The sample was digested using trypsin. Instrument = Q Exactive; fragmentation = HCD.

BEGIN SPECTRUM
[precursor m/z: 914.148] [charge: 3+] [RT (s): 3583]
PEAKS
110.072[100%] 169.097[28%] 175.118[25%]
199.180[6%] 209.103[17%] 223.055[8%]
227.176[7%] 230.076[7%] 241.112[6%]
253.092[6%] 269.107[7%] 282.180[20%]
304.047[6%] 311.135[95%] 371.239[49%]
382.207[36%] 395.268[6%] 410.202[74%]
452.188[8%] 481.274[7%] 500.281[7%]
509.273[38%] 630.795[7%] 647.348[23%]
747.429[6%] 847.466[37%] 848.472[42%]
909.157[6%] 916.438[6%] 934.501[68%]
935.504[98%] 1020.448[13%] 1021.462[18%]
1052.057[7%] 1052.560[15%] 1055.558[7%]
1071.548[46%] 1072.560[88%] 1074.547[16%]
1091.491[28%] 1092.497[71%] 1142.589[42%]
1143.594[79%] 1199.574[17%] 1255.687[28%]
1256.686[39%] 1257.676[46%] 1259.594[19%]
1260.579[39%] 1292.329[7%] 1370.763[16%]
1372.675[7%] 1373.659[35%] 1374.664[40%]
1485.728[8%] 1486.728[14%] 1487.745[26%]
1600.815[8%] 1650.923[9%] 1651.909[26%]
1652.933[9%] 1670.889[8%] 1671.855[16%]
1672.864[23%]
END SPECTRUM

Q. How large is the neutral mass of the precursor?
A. 2739.422 Da, where the mass equals 3 times (m/z − 1.00728).

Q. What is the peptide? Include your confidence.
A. [-17.0265]-QAQVVMHDQAPALIIAHSTVFEPVR
Posterior probability: 99%

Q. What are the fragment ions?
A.
  175.118 y1 +R
  371.239 y3 +PV
  500.281 y4 +E
  647.348 y5 +F
  847.466 y7 +TV
  934.501 y8 +S
  1071.548 y9 +H
  1142.589 y10 +A
  1255.687 y11 +I
  311.135 b3 +[-17.0265]-QAQ
  410.202 b4 +V
  509.273 b5 +V
  1020.448 b9
  1091.491 b10 +A
  1259.594 b12 +PA
  1372.675 b13 +L
  1485.728 b14 +I
  382.207 a4
  481.274 a5
  169.097 int(AP)
  199.180 int(LI-CO)
  209.103 int(AH)
  227.176 int(LI)
  241.112 int(MH-CO)
  253.092 int(HD)
  269.107 int(MH)
  282.180 int(PAL)
  452.188 int(HDQA)
  110.072 imm H
  1256.686 y11 13C
  1486.728 b14 13C

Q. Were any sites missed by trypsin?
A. No site was missed.

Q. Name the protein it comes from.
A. Dipeptide-binding protein (dppA, P23847), residues 489 to 513.